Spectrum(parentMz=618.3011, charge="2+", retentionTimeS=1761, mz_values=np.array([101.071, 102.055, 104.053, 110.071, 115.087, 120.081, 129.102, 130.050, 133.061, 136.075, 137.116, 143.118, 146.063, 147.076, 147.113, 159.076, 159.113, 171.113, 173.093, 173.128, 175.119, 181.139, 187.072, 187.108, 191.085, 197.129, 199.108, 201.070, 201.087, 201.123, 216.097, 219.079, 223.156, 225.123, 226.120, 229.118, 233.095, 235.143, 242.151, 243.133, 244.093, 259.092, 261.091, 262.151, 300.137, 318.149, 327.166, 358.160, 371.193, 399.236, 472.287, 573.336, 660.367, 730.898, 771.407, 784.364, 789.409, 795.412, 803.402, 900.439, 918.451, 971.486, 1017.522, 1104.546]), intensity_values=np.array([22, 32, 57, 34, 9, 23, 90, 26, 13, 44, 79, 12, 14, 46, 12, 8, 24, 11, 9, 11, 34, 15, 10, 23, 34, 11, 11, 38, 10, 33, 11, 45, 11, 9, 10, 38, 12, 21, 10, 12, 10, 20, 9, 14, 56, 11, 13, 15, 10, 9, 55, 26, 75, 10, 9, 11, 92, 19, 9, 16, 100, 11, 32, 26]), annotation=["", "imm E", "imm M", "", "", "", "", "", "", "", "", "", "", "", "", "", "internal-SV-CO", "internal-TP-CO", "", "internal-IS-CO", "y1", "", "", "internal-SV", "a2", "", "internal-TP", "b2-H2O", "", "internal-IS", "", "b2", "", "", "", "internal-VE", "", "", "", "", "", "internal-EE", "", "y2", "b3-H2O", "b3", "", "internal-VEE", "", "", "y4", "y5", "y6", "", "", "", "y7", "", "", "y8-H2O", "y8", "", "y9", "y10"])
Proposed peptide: MSVEESTPISR
Estimated probability: 99%
Other possibilities: n/a
Chemical formula: C50H86N14O20S | Precursor error: +1.0 ppm | Matched intensity: 57% | Protein's organism: Homo sapiens | Precursor neutral mass: 1234.588 Da | Order taken from the database: P8-I9

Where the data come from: Taxonomy: Homo sapiens. Sample conditions: material: cell lysate; method: SILAC, Q Exactive; silac pair: MCF-10A vs MCF-7. Fragmentation mode: HCD.